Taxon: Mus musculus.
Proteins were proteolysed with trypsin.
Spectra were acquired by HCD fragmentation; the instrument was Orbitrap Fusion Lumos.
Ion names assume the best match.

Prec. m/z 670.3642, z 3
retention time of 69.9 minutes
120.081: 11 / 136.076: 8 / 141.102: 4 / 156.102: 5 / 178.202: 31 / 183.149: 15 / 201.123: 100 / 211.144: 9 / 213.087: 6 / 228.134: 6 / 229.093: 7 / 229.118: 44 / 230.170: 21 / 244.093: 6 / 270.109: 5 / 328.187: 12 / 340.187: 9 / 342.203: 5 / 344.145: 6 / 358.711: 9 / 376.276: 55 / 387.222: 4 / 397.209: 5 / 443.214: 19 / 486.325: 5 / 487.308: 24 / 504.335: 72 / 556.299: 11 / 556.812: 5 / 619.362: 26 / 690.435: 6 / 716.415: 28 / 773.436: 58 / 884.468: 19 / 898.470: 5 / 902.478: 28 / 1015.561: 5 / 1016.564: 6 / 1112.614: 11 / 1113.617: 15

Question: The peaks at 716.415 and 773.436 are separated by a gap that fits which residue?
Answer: Subtraction gives 57.021, which matches the residue mass of glycine (G) (57.021).

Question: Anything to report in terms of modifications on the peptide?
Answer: Yes, specifically a TMT 6/10/11-plex tag on K16.

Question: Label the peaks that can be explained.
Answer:
376.276  y1 +K(+229.16)
504.335  y2 +Q
619.362  y3 +D
716.415  y4 +P
358.711  y4(2+)
773.436  y5 +G
387.222  y5(2+)
902.478  y6 +E
1015.561  y7 +L
1112.614  y8 +P
556.812  y8(2+)
229.118  b2 +DI
328.187  b3 +V
443.214  b4 +D
556.299  b5 +L
486.325  y2-18
487.308  y2-17
884.468  y6-18
201.123  a2
183.149  int PL-28
211.144  int PL
213.087  int PD
228.134  int LN
229.093  int NN
244.093  int DQ
270.109  int GPD
340.187  int PLE
342.203  int DLL
397.209  int PLEG
230.170  whole tag
1016.564  y7 isotope
1113.617  y8 isotope

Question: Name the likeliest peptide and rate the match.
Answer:
#1 DIVDLLNNPLEGPDQK(+229.16), 0.99

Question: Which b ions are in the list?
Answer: b2, b3, b4 and b5.

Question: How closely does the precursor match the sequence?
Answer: Error +1.4 ppm vs. calculated m/z 670.3633.

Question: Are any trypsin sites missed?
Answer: The peptide contains none.